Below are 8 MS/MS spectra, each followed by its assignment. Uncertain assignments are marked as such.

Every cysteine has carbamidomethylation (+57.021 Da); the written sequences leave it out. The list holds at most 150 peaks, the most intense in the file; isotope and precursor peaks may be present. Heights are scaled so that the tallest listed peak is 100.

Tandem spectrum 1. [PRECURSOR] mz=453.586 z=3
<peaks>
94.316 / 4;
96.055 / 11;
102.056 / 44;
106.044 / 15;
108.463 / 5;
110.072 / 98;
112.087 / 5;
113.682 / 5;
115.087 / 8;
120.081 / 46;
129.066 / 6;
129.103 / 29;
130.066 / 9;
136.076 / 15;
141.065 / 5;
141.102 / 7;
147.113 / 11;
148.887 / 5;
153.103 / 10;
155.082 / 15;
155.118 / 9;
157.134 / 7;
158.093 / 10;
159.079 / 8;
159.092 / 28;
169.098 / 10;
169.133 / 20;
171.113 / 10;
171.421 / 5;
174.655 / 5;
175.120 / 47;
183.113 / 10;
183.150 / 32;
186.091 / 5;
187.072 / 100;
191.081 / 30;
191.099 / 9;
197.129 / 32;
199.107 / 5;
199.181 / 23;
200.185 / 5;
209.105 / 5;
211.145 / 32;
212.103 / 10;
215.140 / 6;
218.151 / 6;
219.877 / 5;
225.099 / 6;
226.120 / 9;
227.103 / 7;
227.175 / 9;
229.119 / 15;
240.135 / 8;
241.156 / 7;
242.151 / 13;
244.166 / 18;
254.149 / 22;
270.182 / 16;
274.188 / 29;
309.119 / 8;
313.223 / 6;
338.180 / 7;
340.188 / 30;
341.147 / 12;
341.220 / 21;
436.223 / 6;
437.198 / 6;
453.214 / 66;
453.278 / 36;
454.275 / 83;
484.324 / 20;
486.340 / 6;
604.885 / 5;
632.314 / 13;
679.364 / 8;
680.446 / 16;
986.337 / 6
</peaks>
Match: none found
Observed mass: 1357.736 Da

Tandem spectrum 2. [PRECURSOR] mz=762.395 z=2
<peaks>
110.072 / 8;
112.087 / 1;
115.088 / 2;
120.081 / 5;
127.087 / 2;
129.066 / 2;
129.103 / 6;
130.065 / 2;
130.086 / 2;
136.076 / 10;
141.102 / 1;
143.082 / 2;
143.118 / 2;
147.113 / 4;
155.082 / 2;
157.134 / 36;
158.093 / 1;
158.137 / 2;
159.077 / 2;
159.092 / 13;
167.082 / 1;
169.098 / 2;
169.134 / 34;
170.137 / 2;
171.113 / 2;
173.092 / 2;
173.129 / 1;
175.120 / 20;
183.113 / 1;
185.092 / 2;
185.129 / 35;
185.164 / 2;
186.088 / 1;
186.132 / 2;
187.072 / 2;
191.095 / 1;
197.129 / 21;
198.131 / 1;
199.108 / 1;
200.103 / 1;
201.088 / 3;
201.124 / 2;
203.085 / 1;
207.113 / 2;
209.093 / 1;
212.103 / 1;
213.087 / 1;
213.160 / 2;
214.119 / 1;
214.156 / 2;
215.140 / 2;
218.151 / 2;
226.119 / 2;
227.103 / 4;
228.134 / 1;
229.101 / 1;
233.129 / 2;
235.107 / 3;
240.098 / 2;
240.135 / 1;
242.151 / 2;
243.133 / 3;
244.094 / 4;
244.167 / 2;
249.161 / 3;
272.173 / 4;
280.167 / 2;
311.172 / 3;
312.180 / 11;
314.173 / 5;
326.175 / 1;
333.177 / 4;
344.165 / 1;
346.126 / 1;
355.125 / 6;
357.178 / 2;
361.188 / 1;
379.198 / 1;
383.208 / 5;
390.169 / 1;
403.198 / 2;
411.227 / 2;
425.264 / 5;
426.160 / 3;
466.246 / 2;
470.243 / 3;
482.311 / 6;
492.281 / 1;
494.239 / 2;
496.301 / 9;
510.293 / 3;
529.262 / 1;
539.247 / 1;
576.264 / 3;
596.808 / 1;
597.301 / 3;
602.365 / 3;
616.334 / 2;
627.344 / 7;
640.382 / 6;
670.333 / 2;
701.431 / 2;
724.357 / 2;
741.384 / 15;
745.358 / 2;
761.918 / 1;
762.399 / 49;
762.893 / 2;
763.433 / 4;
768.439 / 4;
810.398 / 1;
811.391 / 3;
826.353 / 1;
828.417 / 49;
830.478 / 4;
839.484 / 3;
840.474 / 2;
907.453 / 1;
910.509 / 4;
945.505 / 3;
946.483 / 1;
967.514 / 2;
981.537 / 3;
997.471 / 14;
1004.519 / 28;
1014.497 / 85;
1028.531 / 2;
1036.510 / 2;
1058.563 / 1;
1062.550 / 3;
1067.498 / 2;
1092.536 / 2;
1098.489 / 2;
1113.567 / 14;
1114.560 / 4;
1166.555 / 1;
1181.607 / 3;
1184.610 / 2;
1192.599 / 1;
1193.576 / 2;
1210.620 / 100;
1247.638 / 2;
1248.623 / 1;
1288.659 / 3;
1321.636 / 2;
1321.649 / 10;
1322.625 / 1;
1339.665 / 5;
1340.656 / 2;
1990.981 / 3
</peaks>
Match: no reliable match
Observed mass: 1522.775 Da

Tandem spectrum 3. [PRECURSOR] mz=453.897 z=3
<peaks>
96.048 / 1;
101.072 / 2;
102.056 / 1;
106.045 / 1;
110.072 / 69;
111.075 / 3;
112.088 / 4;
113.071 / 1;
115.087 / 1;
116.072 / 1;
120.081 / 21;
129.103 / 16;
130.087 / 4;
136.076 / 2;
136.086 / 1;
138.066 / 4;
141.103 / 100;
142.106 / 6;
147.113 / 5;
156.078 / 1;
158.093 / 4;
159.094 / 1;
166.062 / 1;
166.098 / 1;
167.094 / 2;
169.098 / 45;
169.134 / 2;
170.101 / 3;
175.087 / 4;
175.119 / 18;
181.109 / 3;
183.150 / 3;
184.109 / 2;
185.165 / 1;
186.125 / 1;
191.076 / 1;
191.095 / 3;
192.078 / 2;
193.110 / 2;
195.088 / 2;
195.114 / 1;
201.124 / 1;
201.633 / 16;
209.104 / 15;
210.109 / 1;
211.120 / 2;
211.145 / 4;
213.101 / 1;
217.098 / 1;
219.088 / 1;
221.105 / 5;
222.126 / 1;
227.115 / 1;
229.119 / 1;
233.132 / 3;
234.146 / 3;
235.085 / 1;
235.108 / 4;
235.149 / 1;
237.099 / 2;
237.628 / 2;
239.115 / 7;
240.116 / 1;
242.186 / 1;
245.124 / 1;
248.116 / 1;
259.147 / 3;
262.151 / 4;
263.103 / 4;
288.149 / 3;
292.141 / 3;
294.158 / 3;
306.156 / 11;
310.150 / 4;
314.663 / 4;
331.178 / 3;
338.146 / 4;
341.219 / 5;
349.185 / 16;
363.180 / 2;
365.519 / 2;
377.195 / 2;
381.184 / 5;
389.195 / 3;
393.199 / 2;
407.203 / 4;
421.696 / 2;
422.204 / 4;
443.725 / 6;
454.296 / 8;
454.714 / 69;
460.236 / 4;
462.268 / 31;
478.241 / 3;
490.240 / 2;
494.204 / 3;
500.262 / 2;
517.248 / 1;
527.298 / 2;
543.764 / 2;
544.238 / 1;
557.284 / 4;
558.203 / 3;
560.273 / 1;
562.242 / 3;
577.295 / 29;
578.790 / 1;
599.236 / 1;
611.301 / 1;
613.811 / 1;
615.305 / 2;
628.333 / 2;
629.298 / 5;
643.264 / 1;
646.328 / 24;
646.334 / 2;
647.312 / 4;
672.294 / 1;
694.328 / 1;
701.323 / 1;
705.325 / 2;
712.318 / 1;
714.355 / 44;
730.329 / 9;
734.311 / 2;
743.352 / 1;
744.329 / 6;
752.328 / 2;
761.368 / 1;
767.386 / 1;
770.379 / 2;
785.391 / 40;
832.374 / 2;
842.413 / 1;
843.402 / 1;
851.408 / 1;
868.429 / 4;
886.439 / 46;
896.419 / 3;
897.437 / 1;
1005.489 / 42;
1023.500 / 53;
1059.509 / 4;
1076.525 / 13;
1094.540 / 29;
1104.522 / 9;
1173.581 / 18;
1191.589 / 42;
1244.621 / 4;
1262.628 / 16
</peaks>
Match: no confident match
Observed mass: 1358.669 Da

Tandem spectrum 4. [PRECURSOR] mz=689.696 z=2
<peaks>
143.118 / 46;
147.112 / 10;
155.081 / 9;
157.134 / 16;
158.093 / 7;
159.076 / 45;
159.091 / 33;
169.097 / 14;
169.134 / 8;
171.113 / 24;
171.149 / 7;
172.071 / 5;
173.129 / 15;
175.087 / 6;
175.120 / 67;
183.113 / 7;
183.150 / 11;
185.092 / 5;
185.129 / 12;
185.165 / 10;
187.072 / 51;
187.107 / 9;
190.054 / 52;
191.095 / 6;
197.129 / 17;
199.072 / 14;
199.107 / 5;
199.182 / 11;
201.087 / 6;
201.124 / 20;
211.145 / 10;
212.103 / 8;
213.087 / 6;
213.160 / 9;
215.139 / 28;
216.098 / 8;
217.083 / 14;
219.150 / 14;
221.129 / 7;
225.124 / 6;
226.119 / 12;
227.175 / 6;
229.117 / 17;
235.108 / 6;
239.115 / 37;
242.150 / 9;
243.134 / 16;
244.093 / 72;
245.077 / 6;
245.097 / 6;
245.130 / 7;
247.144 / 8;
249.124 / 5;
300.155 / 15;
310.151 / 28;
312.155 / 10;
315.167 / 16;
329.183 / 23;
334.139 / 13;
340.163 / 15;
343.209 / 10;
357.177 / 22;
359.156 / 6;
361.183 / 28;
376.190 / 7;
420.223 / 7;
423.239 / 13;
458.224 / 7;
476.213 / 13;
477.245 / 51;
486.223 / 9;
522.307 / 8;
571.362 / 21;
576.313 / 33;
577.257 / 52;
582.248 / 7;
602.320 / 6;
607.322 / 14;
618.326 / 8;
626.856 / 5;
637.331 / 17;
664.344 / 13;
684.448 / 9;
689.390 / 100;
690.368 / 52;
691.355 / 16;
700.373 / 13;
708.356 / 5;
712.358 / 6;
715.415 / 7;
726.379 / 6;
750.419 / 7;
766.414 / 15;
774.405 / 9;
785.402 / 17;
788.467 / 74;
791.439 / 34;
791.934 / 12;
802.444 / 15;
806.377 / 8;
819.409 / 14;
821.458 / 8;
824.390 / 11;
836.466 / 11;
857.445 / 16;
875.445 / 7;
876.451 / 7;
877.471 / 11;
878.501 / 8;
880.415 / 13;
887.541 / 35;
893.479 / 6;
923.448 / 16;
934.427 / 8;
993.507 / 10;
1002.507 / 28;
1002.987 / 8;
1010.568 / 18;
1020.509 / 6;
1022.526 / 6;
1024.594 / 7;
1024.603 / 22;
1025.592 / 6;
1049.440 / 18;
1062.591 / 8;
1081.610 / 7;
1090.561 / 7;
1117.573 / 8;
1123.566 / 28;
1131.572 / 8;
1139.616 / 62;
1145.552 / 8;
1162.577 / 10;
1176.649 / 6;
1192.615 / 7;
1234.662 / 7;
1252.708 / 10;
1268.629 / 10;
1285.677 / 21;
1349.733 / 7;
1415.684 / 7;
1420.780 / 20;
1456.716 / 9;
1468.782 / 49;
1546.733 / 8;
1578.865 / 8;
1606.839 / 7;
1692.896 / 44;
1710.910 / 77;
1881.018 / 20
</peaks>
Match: no reliable match
Observed mass: 1377.377 Da

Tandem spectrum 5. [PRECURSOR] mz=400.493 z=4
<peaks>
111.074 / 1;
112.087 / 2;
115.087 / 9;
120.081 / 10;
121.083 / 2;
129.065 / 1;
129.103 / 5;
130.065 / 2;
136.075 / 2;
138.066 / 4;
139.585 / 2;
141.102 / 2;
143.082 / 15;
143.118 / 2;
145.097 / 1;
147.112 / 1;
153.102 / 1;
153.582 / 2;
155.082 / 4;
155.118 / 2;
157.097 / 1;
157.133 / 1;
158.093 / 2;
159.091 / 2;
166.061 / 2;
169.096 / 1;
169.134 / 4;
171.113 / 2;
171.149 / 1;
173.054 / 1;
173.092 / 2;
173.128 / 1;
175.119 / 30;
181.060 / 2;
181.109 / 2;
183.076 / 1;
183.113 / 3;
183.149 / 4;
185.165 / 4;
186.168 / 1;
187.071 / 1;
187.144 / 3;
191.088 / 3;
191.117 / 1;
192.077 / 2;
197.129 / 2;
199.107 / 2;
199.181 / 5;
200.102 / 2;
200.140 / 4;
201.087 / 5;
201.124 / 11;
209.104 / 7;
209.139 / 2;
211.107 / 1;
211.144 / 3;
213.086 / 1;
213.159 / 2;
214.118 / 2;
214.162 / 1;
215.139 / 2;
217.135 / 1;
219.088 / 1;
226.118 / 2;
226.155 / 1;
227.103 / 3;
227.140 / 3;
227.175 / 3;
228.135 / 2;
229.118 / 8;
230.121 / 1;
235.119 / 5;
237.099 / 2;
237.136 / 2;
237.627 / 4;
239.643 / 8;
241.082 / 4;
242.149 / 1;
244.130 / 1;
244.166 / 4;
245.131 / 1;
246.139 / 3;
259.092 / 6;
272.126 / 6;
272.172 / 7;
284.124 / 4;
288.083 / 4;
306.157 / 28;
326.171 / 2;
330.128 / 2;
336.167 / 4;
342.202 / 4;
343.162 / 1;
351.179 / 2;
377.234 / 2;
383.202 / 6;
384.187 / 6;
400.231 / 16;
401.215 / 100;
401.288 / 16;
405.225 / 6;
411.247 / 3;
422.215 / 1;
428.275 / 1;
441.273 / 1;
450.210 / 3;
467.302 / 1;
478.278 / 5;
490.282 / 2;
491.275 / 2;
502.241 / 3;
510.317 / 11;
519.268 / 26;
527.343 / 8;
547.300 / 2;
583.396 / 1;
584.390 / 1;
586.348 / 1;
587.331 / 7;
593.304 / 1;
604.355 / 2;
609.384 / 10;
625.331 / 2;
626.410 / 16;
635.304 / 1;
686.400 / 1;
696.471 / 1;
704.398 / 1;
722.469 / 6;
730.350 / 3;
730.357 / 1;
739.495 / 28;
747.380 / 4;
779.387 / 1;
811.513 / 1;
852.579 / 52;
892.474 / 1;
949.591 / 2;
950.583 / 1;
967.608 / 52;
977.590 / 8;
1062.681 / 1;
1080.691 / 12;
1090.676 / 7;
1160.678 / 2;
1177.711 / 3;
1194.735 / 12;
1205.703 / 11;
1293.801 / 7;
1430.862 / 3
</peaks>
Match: unidentified
Observed mass: 1597.943 Da

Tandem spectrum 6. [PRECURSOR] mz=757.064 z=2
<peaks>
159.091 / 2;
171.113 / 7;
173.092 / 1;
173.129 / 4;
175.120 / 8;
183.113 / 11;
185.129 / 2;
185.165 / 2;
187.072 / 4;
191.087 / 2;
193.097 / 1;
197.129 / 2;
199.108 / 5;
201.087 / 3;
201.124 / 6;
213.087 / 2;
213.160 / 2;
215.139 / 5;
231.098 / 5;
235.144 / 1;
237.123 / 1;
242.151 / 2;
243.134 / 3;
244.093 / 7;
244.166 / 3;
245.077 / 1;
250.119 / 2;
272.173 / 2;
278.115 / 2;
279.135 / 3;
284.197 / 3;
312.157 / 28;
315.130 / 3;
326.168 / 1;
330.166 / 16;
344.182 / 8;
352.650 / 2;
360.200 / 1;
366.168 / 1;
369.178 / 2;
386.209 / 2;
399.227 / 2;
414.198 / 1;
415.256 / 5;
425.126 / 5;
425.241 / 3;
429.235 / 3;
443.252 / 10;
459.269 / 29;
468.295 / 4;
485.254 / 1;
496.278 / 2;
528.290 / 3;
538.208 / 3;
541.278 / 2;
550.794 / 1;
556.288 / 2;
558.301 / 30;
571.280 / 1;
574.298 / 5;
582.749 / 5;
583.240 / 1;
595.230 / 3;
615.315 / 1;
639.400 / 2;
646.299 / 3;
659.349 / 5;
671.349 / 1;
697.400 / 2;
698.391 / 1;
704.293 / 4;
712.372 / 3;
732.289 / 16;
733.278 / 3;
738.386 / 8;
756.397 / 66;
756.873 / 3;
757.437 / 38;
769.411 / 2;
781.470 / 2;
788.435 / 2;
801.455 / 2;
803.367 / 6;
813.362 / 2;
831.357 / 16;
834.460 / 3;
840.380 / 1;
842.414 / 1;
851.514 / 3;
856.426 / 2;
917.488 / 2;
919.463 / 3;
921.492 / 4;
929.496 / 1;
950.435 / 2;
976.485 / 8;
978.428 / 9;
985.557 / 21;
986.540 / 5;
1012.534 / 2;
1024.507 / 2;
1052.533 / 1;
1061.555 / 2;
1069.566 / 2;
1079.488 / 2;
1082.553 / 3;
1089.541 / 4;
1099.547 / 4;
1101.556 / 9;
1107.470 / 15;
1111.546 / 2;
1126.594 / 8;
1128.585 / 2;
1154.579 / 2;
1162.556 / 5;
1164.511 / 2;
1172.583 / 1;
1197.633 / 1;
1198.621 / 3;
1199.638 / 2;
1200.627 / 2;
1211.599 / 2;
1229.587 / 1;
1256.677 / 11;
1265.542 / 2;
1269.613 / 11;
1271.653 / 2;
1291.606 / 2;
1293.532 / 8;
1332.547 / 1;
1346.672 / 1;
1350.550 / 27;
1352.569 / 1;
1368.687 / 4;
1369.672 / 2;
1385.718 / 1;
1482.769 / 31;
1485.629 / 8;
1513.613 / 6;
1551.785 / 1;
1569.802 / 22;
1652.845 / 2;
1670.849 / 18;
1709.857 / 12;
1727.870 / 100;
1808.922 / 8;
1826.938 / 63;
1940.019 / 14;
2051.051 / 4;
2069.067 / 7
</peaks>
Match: no reliable match
Observed mass: 1512.113 Da

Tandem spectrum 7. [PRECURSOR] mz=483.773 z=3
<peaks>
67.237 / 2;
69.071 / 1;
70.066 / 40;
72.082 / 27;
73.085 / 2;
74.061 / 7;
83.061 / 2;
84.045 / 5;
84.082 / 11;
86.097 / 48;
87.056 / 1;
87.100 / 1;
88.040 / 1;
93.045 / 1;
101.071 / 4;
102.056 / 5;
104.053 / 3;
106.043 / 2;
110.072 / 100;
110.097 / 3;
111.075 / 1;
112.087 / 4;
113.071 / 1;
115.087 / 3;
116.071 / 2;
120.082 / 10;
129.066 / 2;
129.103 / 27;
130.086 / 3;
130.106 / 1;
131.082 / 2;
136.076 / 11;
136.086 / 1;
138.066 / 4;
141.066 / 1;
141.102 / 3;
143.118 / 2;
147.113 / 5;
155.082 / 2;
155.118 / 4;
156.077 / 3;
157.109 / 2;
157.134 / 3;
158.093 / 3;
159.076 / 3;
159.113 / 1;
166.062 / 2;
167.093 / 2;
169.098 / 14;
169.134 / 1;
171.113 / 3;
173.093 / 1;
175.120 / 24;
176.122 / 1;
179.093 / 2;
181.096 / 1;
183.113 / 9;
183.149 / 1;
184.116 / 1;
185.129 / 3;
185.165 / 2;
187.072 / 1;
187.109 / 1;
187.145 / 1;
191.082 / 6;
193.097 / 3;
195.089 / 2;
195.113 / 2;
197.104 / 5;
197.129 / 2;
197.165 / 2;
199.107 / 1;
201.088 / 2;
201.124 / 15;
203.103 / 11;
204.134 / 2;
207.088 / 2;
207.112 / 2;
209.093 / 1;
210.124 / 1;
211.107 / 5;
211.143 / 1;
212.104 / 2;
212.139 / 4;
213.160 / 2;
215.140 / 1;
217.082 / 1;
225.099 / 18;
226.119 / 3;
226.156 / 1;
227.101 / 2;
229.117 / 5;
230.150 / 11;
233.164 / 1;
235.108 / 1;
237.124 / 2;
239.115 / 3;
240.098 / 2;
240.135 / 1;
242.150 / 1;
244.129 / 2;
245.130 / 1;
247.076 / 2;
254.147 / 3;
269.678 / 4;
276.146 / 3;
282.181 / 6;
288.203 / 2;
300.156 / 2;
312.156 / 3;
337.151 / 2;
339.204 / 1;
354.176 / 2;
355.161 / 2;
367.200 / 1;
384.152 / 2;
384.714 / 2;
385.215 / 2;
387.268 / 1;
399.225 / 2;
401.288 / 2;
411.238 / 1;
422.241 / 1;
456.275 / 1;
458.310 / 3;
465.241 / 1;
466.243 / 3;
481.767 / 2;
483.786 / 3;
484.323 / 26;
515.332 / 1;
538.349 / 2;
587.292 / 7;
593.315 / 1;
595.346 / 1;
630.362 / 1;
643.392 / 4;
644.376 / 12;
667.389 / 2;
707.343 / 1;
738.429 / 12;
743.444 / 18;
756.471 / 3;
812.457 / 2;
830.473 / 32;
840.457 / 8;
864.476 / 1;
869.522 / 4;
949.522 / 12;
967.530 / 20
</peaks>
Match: unassigned
Observed mass: 1448.297 Da

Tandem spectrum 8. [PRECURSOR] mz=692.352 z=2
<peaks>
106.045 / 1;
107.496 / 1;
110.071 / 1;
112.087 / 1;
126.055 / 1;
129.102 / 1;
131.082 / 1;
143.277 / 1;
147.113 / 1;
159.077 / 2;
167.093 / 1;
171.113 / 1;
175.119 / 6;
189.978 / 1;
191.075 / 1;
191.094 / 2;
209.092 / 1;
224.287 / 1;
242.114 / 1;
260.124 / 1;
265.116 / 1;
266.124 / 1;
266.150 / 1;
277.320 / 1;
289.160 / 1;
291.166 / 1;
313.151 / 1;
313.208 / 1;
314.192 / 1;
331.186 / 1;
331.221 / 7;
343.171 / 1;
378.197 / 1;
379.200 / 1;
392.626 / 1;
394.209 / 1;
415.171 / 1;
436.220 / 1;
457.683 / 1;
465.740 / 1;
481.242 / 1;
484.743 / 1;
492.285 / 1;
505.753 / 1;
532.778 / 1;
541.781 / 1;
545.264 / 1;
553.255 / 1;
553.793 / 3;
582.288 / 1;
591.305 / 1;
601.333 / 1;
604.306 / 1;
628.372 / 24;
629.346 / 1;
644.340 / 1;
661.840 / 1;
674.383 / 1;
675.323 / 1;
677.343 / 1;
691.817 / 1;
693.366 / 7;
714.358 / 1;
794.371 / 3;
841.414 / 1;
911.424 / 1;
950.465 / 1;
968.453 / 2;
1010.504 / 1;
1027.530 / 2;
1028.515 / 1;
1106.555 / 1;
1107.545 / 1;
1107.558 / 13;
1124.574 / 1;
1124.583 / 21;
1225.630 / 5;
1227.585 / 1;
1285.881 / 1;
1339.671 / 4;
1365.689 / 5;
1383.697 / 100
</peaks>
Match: no reliable match
Observed mass: 1382.689 Da

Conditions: Sample source (organism): Streptomyces rimosus subsp. rimosus. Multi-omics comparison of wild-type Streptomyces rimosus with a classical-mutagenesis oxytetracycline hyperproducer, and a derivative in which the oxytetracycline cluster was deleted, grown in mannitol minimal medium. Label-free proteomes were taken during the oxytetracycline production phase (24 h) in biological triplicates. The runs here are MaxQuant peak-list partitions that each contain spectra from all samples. Protein digestion was performed with trypsin. Instrument for these spectra: Q Exactive HF. Processing: isotope clusters collapsed and converted to charge 1; other peaks left as measured.